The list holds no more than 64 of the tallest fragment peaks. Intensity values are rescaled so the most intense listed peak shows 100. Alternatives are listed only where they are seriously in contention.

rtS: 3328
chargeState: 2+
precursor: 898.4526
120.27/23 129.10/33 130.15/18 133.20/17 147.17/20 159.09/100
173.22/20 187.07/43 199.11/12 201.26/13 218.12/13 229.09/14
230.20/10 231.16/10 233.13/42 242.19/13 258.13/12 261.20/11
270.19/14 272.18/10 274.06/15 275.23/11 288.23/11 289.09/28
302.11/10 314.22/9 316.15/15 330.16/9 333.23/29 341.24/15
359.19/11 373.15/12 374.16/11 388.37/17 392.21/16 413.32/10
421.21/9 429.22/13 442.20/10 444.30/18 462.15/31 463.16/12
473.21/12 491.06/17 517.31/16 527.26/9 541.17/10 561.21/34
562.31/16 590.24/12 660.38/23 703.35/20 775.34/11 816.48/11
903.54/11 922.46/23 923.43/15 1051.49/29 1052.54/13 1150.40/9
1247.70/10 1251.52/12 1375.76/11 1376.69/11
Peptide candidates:
* LFC(cam)GAENTSLWELKK 99%
Modified residues: carbamidomethylation on C3 | Error: -3.8 ppm | Share of listed intensity explained: 35% | Cleavages seen: 9 of 14 | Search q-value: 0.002 | Taxon: Homo sapiens | Neutral mass: 1794.891 Da | Cleavage: one end was not made by the enzyme | Order not shown by the fragments: L1-F2, G4-A5, E6-T8, L13-K14
Peaks accounted for: 120.27 [immonium F], 129.10 [y1-H2O], 147.17 [y1], 159.09 [immonium W], 233.13 [a2], 258.13 [y2-NH3], 261.20 [b2], 388.37 [y3], 421.21 [b3], 517.31 [y4], 660.38 [b6-H2O], 703.35 [y5], 775.34 [b7-NH3], 816.48 [y6], 903.54 [y7], 1247.70 [y10], 1375.76 [y12], 1376.69 [y12 iso1]

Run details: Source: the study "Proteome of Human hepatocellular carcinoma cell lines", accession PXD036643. Organism: Homo sapiens. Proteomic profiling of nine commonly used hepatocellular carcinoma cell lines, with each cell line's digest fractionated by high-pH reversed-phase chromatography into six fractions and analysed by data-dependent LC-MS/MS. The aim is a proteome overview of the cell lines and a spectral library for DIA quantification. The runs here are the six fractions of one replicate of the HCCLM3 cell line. Recorded for this sample: run type: fraction series; strain: HCCLM3; material: cultured cells; health: hepatocellular carcinoma; medium: DMEM with 10% fetal bovine serum; extract: whole-cell lysate tryptic peptides, high-pH reversed-phase fractionated; fraction: 1. The proteins had been digested by trypsin. MS2 spectra: HCD, acquired on Q Exactive HF. Expect fragment mass errors of up to 0.5 m/z.